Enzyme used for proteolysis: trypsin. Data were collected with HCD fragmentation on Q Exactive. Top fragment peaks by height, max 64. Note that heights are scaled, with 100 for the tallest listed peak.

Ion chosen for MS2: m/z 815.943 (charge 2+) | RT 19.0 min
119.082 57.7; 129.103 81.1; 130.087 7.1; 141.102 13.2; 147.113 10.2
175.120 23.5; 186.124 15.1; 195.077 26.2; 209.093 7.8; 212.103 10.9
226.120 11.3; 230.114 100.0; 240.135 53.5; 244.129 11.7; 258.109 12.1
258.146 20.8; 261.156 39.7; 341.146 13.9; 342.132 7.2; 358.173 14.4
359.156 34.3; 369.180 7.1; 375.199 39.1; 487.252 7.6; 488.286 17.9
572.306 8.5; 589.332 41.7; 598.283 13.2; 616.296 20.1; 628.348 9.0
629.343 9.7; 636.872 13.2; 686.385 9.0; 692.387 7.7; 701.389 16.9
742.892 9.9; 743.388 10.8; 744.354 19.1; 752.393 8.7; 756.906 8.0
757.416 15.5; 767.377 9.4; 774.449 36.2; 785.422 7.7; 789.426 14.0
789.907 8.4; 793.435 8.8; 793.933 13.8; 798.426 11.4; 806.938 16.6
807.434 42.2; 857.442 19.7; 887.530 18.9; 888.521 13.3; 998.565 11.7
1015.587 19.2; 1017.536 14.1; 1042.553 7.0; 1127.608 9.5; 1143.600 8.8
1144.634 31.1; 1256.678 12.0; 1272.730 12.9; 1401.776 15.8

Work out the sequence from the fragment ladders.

From precursor m/z 815.943 and charge 2+, the neutral mass comes to 1629.871 Da.

y series (read from the C-terminus; start 19.018, water plus a proton):
y1 147.113: +128.095 = K
y2 261.156: +114.043 = N
y3 375.199: +114.043 = N
y4 488.286: +113.087 = L/I
y5 589.332: +101.046 = T
y6 774.449: +185.117 = K(+57.02)
y7 887.530: +113.081 = L/I
y8 1015.587: +128.057 = Q
y9 1144.634: +129.047 = E
y10 1272.730: +128.096 = K
y11 1401.776: +129.046 = E
Final y -> MH+: 229.10 = possibly Q + T

b series, read from the N-terminus, beginning at a proton (1.007):
b2 230.114: +229.107 = possibly Q + T
b3 359.156: +129.042 = E
b4 487.252: +128.096 = K
b5 616.296: +129.044 = E
b6 744.354: +128.058 = Q
b7 857.442: +113.088 = L/I
b8 1042.553: +185.111 = K(+57.02)
b9 1143.600: +101.047 = T
b10 1256.678: +113.078 = L/I
What remains between the final b ion and the whole peptide (MH+, less water)? 356.19 = a gap, not read here

That gives [229.107 Da]EKEQLK[Carbamidomethyl]TLNNK; these steps do not settle the rest. Mass does not tell L from I, so L stands for either.

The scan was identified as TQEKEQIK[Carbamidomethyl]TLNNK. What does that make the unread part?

229.107 = TQ (calculated 229.106)
Peptide mass: 1629.869 Da (calculated).

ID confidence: very likely
Annotation:
230.114 → b2
129.103 → y1-H2O
240.135 → internal-EK-H2O
807.434 → prec-NH3++
589.332 → y5
261.156 → y2
375.199 → y3
774.449 → y6
359.156 → b3
1144.634 → y9
258.146 → internal-EK
616.296 → b5
857.442 → b7
1015.587 → y8
744.354 → b6
887.530 → y7
488.286 → y4
701.389 → y11++
806.938 → prec-H2O++
1401.776 → y11
757.416 → y6-NH3
358.173 → y3-NH3
341.146 → b3-H2O
598.283 → b5-H2O
636.872 → y10++
1272.730 → y10
258.109 → internal-QE
1256.678 → b10
244.129 → y2-NH3
998.565 → y8-NH3
212.103 → b2-H2O
743.388 → b12++ M+1
147.113 → y1
742.892 → b12++
1127.608 → y9-NH3
628.348 → y10-NH3++
1143.600 → b9
572.306 → b9++
756.906 → y12-NH3++
692.387 → y11-H2O++
487.252 → b4
342.132 → b3-NH3
130.087 → y1-NH3
1042.553 → b8